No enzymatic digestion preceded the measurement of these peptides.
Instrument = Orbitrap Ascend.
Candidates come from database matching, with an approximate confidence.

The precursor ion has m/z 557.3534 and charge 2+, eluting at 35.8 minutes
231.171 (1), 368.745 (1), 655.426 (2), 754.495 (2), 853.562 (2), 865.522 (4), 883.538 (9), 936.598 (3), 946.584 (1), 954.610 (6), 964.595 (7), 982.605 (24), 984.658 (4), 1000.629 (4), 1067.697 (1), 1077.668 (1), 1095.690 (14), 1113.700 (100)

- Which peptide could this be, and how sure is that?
  ELRKKVEVL (confidence 0.95)

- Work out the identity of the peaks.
  y2+ = 231.171; b6-H2O++ = 368.745; b5+ = 655.426; b6+ = 754.495; y7-H2O+ = 853.562; b7-H2O+ = 865.522; b7+ = 883.538; a8+ = 954.610; b8-H2O+ = 964.595; b8+ = 982.605; y8+ = 984.658; p+ = 1113.700

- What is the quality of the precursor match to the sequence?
  We calculate m/z 557.3531, so the error is +0.5 ppm.

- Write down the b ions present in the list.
  b5, b6, b7 and b8.